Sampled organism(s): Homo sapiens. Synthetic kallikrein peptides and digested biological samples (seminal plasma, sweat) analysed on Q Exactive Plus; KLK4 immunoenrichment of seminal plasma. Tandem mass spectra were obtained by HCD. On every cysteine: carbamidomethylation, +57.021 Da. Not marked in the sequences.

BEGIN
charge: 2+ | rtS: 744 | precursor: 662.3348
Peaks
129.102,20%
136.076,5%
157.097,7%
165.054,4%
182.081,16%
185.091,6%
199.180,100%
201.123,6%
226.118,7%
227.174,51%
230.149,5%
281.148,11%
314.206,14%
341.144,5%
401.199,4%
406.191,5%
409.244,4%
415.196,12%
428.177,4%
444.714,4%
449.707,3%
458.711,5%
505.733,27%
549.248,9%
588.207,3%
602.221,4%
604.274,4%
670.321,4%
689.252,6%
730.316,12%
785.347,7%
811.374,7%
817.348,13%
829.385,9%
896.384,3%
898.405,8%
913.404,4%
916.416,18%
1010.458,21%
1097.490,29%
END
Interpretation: LISPQDCTKVY
Estimated confidence: very high
Modified residues: only the fixed ones
Formula: C58H94N14O19S
Theoretical neutral mass: 1322.6540 Da
Intensity explained: 74%
Cleavages seen: 8 of 10
Precursor neutral mass: 1322.655 Da
Residues the ladder does not order: C7-T8
Interpreted peaks:
182.081,y1
281.148,y2
409.244,y3
670.321,y5
785.347,y6
913.404,y7
1010.458,y8
505.733,y8++
1097.490,y9
549.248,y9++
227.174,b2
314.206,b3
896.384,y7-NH3
199.180,a2
157.097,internal SP-CO
185.091,internal SP
201.123,internal IS
226.118,internal PQ
230.149,internal TK
341.144,internal PQD
428.177,internal SPQD
602.221,internal PQDCT
730.316,internal PQDCTK
136.076,Y immonium